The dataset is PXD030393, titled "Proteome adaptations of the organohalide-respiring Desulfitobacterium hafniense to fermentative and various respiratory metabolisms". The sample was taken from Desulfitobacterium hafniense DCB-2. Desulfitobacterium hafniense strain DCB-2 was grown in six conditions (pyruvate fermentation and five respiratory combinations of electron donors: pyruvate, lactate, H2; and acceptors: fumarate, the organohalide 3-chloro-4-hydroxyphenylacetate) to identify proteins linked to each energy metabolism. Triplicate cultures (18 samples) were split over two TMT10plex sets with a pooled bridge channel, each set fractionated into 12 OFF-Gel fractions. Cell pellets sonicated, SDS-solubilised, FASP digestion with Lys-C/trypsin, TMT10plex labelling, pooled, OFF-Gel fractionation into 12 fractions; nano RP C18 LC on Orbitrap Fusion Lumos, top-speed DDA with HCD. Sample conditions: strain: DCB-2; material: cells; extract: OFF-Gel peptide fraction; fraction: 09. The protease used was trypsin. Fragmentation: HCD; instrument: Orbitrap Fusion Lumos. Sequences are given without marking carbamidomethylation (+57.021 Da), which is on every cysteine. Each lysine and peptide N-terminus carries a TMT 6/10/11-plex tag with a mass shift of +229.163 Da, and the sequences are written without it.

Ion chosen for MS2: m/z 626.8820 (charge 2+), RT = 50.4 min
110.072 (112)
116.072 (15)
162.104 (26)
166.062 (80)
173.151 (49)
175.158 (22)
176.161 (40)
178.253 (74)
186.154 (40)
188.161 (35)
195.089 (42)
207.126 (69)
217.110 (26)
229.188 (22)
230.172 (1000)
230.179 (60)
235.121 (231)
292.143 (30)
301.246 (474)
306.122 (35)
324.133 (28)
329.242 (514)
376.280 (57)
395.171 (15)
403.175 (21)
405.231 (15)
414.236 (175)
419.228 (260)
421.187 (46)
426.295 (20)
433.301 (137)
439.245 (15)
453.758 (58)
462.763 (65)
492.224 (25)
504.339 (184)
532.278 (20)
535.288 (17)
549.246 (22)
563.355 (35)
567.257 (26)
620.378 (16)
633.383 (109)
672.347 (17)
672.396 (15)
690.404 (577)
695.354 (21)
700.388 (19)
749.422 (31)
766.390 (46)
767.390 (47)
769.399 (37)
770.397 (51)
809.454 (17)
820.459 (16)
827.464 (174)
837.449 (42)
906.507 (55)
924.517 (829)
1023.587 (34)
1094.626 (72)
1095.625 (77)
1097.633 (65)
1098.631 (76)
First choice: VPHGEAGK
Probability correct: 0.99
Mods: only the fixed ones; Backbone bonds with an ion: 7 of 7; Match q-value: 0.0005; Protein's organism: Desulfitobacterium hafniense; Measured neutral mass: 1251.749 Da; Residues whose order the peaks leave open: none
Fragment matches:
110.072 (112) <imm H>
116.072 (15) <?>
162.104 (26) <?>
166.062 (80) <?>
173.151 (49) <?>
175.158 (22) <?>
176.161 (40) <?>
178.253 (74) <?>
186.154 (40) <?>
188.161 (35) <?>
195.089 (42) <int HG>
207.126 (69) <int PH-CO>
217.110 (26) <?>
229.188 (22) <?>
230.172 (1000) <tag ion>
230.179 (60) <?>
235.121 (231) <int PH>
292.143 (30) <int PHG>
301.246 (474) <a1>
306.122 (35) <int HGE-H2O>
324.133 (28) <int HGE>
329.242 (514) <b1>
376.280 (57) <y1>
395.171 (15) <int HGEA>
403.175 (21) <?>
405.231 (15) <y6-H2O(2+)>
414.236 (175) <y6(2+)>
419.228 (260) <?>
421.187 (46) <int PHGE>
426.295 (20) <b2>
433.301 (137) <y2>
439.245 (15) <b7(2+)>
453.758 (58) <y7-H2O(2+)>
462.763 (65) <y7(2+)>
492.224 (25) <int PHGEA>
504.339 (184) <y3>
532.278 (20) <?>
535.288 (17) <?>
549.246 (22) <int PHGEAG>
563.355 (35) <b3>
567.257 (26) <?>
620.378 (16) <b4>
633.383 (109) <y4>
672.347 (17) <?>
672.396 (15) <y5-H2O>
690.404 (577) <y5>
695.354 (21) <?>
700.388 (19) <?>
749.422 (31) <b5>
766.390 (46) <?>
767.390 (47) <?>
769.399 (37) <?>
770.397 (51) <?>
809.454 (17) <y6-H2O>
820.459 (16) <b6>
827.464 (174) <y6>
837.449 (42) <?>
906.507 (55) <y7-H2O>
924.517 (829) <y7>
1023.587 (34) <?>
1094.626 (72) <?>
1095.625 (77) <?>
1097.633 (65) <?>
1098.631 (76) <?>